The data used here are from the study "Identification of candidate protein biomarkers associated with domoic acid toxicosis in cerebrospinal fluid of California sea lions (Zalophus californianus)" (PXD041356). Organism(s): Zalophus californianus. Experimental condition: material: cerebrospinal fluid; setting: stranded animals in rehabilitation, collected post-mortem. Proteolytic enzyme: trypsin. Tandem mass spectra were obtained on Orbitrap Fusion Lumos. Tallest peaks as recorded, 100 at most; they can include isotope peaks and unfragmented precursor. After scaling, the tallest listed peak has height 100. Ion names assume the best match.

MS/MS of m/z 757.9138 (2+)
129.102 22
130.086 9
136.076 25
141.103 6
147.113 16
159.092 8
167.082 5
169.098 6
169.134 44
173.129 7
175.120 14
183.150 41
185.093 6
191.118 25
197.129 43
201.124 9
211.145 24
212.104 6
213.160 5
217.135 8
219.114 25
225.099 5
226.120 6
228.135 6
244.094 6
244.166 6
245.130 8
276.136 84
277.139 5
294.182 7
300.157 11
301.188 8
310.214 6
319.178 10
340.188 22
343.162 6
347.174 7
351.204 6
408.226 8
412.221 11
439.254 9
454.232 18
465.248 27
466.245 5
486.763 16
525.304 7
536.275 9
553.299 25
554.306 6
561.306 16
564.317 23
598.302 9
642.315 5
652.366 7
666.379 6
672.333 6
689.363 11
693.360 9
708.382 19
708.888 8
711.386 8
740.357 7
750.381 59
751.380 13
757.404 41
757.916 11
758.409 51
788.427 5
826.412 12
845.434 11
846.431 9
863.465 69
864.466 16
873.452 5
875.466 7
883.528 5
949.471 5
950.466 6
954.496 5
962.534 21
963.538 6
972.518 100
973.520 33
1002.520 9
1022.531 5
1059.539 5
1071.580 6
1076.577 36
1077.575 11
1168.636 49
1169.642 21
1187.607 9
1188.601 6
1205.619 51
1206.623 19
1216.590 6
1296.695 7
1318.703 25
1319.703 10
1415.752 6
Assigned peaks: 147.11 y1 +K; 294.18 y2 +F; 351.20 y3 +G; 408.23 y4 +G; 465.25 y5 +G; 564.32 y6 +V; 693.36 y7 +E; 750.38 y8 +G; 863.47 y9 +L; 962.53 y10 +V; 1076.58 y11 +N; 1205.62 y12 +E; 1318.70 y13 +I; 1415.75 y14 +P; 708.38 y14++; 197.13 b2 +VP; 310.21 b3 +I; 439.25 b4 +E; 553.30 b5 +N; 652.37 b6 +V; 129.10 y1-H2O; 130.09 y1-NH3; 1187.61 y12-H2O; 536.28 b5-NH3; 169.13 a2; 525.30 a5; 757.92 parent++; 300.16 internal LGE; 340.19 internal PIE; 343.16 internal ENV; 454.23 internal PIEN; 554.31 b5 isotope; 708.89 y14++ isotope; 751.38 y8 isotope; 864.47 y9 isotope; 963.54 y10 isotope; 1077.58 y11 isotope; 1188.60 y12-H2O isotope; 1206.62 y12 isotope; 1319.70 y13 isotope
Peptide matches: {"VPIENVLGEVGGGFK": 0.99}
Formula: C69H111N17O21 | Share of listed intensity explained: 46% | Backbone bonds with an ion: 14 of 14 | Precursor neutral mass: 1513.813 Da
Further peaks fit a co-eluting peptide: AFGAPVPSVQWLDK (2+), giving 219.11 b2; 276.14 b3; 347.17 b4; 561.31 y4; 689.36 y5; 875.47 y7; 972.52 y8; 1071.58 y9; 1168.64 y10; 1296.70 y12